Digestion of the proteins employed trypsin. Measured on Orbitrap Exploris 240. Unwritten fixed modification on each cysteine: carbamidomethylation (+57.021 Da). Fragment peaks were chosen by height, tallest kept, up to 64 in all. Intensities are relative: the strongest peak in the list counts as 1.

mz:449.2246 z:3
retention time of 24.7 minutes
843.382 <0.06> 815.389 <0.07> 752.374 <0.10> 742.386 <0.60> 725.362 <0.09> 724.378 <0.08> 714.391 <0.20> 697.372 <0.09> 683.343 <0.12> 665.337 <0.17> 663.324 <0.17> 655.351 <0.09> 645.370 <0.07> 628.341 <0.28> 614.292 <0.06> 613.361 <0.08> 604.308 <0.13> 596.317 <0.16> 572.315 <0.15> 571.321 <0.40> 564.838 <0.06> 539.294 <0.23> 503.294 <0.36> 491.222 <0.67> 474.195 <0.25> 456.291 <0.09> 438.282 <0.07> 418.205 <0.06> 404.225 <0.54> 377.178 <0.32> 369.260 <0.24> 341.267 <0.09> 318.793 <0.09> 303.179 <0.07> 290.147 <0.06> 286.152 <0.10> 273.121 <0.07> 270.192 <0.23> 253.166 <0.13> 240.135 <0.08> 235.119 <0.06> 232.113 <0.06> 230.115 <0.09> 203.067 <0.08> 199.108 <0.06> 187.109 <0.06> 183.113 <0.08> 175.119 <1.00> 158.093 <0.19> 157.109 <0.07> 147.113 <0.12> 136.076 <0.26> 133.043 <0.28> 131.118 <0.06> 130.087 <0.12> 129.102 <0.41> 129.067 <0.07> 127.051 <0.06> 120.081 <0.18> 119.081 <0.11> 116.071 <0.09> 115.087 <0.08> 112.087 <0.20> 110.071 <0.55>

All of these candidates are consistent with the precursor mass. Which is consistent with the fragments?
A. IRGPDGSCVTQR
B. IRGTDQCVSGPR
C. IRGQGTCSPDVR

(A)

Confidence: 99%
Labelled peaks: 175.12 y1; 303.18 y2; 404.23 y3; 503.29 y4; 663.32 y5; 270.19 b2; 539.29 b5; 596.32 b6; 683.34 b7; 843.38 b8; 157.11 y1-H2O; 158.09 y1-NH3; 286.15 y2-NH3; 253.17 b2-NH3; 290.15 b6-NH3 2+; 665.34 b7-H2O; 655.35 a7; 815.39 a8; 112.09 immonium R-NH3; 133.04 immonium C(cam)
Likely co-fragmented peptide: RLVSDGNINSDR [z=3] - 369.26 b3; 377.18 y3; 456.29 b4; 491.22 y4; 571.32 b5; 604.31 y5; 628.34 b6; 742.39 b7